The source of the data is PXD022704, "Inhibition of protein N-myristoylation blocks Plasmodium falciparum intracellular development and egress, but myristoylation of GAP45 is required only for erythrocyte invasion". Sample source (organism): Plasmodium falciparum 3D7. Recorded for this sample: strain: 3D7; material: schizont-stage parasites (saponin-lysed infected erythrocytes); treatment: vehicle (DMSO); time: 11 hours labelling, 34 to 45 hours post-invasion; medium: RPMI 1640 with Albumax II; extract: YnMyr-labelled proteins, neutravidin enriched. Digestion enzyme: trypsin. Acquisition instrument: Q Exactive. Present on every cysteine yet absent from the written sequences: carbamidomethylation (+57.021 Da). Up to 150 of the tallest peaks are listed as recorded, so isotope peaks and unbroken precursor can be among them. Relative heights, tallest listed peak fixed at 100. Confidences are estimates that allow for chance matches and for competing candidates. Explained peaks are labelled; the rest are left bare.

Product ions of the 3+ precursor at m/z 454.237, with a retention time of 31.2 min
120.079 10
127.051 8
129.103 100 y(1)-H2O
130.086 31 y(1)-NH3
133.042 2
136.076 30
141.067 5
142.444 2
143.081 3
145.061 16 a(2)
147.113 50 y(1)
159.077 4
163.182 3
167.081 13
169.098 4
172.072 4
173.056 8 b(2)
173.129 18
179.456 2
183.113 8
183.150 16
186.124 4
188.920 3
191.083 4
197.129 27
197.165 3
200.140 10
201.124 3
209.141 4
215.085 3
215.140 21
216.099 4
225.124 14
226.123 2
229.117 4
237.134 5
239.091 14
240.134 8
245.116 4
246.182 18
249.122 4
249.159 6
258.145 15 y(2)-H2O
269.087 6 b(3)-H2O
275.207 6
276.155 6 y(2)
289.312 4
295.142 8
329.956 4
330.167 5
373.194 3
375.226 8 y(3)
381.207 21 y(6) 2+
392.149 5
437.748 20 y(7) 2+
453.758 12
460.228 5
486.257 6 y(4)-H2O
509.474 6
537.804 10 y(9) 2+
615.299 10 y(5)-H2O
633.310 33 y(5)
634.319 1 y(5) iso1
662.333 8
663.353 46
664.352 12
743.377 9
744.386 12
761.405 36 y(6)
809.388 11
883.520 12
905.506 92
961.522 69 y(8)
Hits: {"DGNLSIKEEVEK": 0.99}
Taxon: Plasmodium falciparum; Measured neutral mass: 1359.689 Da